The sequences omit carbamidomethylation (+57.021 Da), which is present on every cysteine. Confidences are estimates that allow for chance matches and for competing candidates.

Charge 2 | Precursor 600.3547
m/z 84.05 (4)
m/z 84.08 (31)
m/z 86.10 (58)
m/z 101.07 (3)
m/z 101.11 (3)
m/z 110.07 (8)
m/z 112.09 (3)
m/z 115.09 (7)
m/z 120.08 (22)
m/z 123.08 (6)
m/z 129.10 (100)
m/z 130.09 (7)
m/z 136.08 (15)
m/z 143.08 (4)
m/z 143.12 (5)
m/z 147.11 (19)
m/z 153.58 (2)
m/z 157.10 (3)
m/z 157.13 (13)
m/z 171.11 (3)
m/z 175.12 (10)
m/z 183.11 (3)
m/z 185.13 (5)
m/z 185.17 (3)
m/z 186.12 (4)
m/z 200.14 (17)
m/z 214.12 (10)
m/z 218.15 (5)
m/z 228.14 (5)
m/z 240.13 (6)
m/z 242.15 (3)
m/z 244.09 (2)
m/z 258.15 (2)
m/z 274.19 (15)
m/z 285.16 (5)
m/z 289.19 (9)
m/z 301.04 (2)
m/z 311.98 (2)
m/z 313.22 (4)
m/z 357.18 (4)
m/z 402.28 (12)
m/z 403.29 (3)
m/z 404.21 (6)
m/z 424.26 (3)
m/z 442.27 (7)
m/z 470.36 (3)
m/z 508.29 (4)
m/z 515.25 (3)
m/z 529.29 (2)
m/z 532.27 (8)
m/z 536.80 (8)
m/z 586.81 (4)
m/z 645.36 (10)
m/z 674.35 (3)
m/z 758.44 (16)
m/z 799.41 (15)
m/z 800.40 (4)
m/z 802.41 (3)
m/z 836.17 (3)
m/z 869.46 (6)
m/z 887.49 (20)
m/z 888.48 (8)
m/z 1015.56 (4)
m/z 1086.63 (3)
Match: IAKELIQDAAK
Confidence in the match: very high
PTMs: none
Molecular formula: C53H94N14O17
Precursor error: +2.3 ppm
Matched intensity: 61%
Source protein: Lipoprotein (NITMOv2_1444, A0A0K2GA76)
Residues: 122-132
Taxon: Nitrospira moscoviensis
Observed mass: 1198.695 Da
Residues the ladder does not order: none
Identified fragments: 84.05 E-H2O immonium, 84.08 K-NH3 immonium, 86.10 L/I immonium, 101.07 Q immonium, 101.11 K immonium, 129.10 y1-H2O, 130.09 y1-NH3, 147.11 y1, 157.13 a2, 185.13 b2, 200.14 y2-H2O, 218.15 y2, 289.19 y3, 313.22 b3, 357.18 int. IQD, 404.21 y4, 424.26 b4-H2O, 442.27 b4, 508.29 y9^2+, 515.25 y5-NH3, 532.27 y5, 645.36 y6, 758.44 y7, 887.49 y8, 1086.63 y10

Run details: The sample is from Nitrospira moscoviensis. The sample: strain: M-1; genome: NZ_CP011801.1; material: cells; medium: NOB mineral salts medium with nitrite; setting: membrane bioreactor, steady state; extract: membrane protein fraction (DDM solubilised). The proteins underwent trypsin digestion. MS instrument: Q Exactive.